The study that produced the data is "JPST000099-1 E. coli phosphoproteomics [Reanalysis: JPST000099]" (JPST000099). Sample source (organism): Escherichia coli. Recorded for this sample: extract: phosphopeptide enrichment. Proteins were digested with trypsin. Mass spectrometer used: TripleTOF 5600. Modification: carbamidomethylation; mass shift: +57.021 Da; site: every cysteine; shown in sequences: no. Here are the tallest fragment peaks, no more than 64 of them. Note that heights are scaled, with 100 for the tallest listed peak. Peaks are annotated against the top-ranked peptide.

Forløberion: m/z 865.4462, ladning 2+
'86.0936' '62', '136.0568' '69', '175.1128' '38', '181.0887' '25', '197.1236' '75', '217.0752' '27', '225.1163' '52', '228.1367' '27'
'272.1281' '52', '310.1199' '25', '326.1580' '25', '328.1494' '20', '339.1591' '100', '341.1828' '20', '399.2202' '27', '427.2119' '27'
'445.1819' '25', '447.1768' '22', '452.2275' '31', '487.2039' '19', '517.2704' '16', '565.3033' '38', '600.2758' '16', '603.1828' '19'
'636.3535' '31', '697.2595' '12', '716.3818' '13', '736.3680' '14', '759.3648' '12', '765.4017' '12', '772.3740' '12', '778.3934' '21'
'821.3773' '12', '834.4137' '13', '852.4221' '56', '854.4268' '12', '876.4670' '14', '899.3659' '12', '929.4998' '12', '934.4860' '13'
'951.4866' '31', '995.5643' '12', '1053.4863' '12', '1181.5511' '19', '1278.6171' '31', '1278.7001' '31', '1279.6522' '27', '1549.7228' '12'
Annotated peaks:
86.0936 imm(L/I)
328.1494 internal PTE
452.2275 y3+
565.3033 y4+
636.3535 y5+
765.4017 y6+
834.4137 y7-H2O+
852.4221 y7+
951.4866 y8+
1278.6171 y11+
Best match: (pyro)-QINLPTEVSEAIYNR (0.99)
PTMs: cyclisation to pyroglutamate on the N-terminus
Chemical formula: C76H120N20O26
Calculated monoisotopic mass: 1728.8683 Da
Error: +5.5 ppm
Bonds covered: 7 of 14
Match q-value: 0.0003
Order not shown by the fragments: Q1-L4, P5-E7, Y13-R15